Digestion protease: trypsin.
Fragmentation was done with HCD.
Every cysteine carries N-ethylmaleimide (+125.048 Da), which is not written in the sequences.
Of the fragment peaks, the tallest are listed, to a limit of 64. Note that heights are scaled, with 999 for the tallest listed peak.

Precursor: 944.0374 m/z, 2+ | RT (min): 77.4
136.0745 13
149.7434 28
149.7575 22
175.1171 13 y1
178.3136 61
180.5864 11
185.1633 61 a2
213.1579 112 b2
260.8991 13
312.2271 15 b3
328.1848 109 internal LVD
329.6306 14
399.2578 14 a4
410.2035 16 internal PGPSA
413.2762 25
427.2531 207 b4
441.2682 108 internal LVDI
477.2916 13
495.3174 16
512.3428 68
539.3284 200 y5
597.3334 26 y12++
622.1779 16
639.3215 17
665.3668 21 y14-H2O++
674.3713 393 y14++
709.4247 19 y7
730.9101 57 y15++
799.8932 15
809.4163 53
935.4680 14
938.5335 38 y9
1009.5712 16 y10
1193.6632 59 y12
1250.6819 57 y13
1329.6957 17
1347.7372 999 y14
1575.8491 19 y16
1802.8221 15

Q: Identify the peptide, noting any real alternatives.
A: VLVDIPGPSATQGLPPGLR
ID confidence: high
Lower-ranked matches: none

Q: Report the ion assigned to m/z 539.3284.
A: Peak m/z 539.3284 -> y5: the last 5 residues (PPGLR), charge 1+.

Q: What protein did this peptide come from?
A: ubiquitinyl hydrolase 1 (FGENESH: predicted gene_3.166, A0A0K3C824, Rhodotorula toruloides), residues 484 to 502; the same sequence is also encoded elsewhere (other genes: 1).

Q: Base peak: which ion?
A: m/z 1347.7372 is y14: the last 14 residues (PGPSATQGLPPGLR), charge 1+.

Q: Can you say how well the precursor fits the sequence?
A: The calculated m/z comes out at 944.0386, for an error of -1.2 ppm.